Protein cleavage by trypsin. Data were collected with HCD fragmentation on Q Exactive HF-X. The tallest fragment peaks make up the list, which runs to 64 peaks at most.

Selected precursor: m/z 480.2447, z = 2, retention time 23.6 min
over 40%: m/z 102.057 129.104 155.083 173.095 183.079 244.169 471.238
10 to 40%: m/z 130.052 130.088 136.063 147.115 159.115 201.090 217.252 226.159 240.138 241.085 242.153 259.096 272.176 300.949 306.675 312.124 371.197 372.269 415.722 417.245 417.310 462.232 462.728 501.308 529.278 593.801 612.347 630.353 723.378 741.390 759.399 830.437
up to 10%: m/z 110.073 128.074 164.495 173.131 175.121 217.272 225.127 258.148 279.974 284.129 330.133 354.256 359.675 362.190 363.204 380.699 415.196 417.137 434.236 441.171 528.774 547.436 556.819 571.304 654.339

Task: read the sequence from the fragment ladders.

The precursor, m/z 480.2447 with charge state 2+, has neutral mass 958.475 Da.

Series: y; read from: C-terminus; start: water plus a proton (19.018):
y1 147.115: +128.097 = K
y2 244.169: +97.054 = P
y3 372.269: +128.100 = K
y4 501.308: +129.039 = E
y5 630.353: +129.045 = E
y6 759.399: +129.046 = E
y7 830.437: +71.038 = A
Intact peptide (MH+) less the final y ion: 129.05 = E

b series, N-terminal end first, starting from the mass of a proton (1.007):
b2 201.090: +200.083 = a gap that could be A + E
b3 330.133: +129.043 = E

Peptide: EAEEEKPK | calculated mass: 958.461 Da.

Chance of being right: 99%
Explained peaks: 102.057 = a1; 129.104 = y1-H2O; 130.088 = y1-NH3; 147.115 = y1; 173.095 = a2; 183.079 = b2-H2O; 201.090 = b2; 226.159 = y2-H2O; 240.138 = internal EK-H2O; 241.085 = internal EE-H2O; 242.153 = y4-H2O(2+); 244.169 = y2; 258.148 = internal EK; 259.096 = internal EE; 306.675 = y5-H2O(2+); 312.124 = b3-H2O; 330.133 = b3; 354.256 = y3-H2O; 371.197 = y6-H2O(2+); 372.269 = y3; 415.722 = y7(2+); 441.171 = b4-H2O; 471.238 = parent-H2O(2+); 501.308 = y4; 612.347 = y5-H2O; 630.353 = y5; 741.390 = y6-H2O; 759.399 = y6; 830.437 = y7